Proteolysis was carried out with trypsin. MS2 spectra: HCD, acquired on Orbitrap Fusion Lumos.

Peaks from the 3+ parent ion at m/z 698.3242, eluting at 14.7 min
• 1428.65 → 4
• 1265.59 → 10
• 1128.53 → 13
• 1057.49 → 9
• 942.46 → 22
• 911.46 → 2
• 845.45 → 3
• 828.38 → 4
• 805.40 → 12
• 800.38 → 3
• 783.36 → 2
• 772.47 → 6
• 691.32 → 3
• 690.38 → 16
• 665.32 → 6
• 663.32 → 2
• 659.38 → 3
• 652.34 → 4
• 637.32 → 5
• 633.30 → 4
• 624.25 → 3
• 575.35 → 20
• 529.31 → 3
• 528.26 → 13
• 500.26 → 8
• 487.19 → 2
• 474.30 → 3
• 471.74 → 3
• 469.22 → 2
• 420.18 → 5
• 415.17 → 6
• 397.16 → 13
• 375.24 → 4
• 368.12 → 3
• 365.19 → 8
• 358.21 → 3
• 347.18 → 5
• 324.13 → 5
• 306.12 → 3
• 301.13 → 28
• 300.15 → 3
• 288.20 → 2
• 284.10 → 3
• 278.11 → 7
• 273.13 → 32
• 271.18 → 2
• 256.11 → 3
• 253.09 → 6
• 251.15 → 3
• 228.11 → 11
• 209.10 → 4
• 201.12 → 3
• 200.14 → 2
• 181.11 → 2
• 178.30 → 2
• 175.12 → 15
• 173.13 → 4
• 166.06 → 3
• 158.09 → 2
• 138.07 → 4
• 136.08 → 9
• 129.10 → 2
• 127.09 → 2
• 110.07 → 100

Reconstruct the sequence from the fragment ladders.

The precursor sits at m/z 698.3242 with charge 3+, so the neutral mass is 2091.951 Da.

Starting from water plus a proton (19.018), the y series reads from the C-terminus:
y1 175.12: +156.10 = R
y2 288.20: +113.08 = L/I
y3 375.24: +87.04 = S
y4 474.30: +99.06 = V
y5 575.35: +101.05 = T
y6 690.38: +115.03 = D
y7 805.40: +115.02 = D
y8 942.46: +137.06 = H
y9 1057.49: +115.03 = D
y10 1128.53: +71.04 = A
y11 1265.59: +137.06 = H
y12 1428.65: +163.06 = Y
Mass difference, last y ion to MH+: 664.31 = an unresolved gap

Take a proton (1.007) as the start and read the b series from the N-terminus:
b2 301.13: +300.12 = maybe H + Y, or N + W; order not shown
b3 415.17: +114.04 = N
b4 528.26: +113.09 = L/I
b5 665.32: +137.06 = H
b6 828.38: +163.06 = Y

That gives [gap 300.12]NLHYHADHDDTVSLR; these steps do not settle the rest. I and L are not distinguished.

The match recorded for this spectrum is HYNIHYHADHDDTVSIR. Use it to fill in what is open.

300.12: HY, 300.122 by calculation
Peptide mass: 2091.951 Da (calculated).

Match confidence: 99%
Assignments:
- 110.07: imm H
- 136.08: imm Y
- 158.09: y(1)-NH3+
- 173.13: int(TV-CO)
- 175.12: y(1)+
- 181.11: int(HA-CO)
- 201.12: int(TV)
- 209.10: int(HA)
- 251.15: int(IH)
- 253.09: int(DH)
- 271.18: y(2)-NH3+
- 273.13: a(2)+
- 278.11: int(YN)
- 288.20: y(2)+
- 301.13: b(2)+
- 324.13: int(HAD)
- 358.21: y(3)-NH3+
- 365.19: int(NIH)
- 368.12: int(DHD)
- 375.24: y(3)+
- 397.16: b(3)-H2O+
- 415.17: b(3)+
- 471.74: y(8)++
- 474.30: y(4)+
- 487.19: int(YHAD)
- 500.26: a(4)+
- 528.26: b(4)+
- 575.35: y(5)+
- 633.30: y(11)++
- 637.32: a(5)+
- 665.32: b(5)+
- 690.38: y(6)+
- 783.36: y(13)++
- 800.38: a(6)+
- 805.40: y(7)+
- 828.38: b(6)+
- 942.46: y(8)+
- 1057.49: y(9)+
- 1128.53: y(10)+
- 1265.59: y(11)+
- 1428.65: y(12)+